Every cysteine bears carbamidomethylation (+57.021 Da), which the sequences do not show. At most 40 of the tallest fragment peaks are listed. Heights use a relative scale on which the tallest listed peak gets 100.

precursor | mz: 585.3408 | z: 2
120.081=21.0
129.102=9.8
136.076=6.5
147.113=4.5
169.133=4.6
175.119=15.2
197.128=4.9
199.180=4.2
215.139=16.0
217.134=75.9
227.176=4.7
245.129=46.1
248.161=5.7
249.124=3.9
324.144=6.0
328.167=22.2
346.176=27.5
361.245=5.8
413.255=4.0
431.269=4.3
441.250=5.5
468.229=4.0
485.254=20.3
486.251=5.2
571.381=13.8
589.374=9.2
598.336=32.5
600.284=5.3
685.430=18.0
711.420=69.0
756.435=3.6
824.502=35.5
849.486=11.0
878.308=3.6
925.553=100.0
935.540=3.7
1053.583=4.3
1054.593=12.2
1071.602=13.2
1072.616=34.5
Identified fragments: 175.119 y1 +R | 485.254 y3 +YF | 598.336 y4 +L | 711.420 y5 +I | 824.502 y6 +I | 925.553 y7 +T | 1072.616 y8 +F | 245.129 b2 +PF | 346.176 b3 +T | 685.430 b6 +IIL | 468.229 y3-NH3 | 328.167 b3-H2O | 441.250 b4-H2O | 217.134 a2 | 197.128 TI-H2O internal | 199.180 II-CO internal | 215.139 TI internal | 227.176 II internal | 249.124 FT internal | 120.081 immonium F | 136.076 immonium Y
Best hit: PFTIILYFR
Estimated probability: 99%
Lower-ranked matches: none
Modifications: none | Theoretical neutral mass: 1168.6645 Da | Precursor mass error: +2.2 ppm | Bond coverage: 7 of 8 | Organism: Homo sapiens | Measured neutral mass: 1168.667 Da | Order not shown by the fragments: Y7-F8

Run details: Organism: Homo sapiens. Fragmentation method: HCD.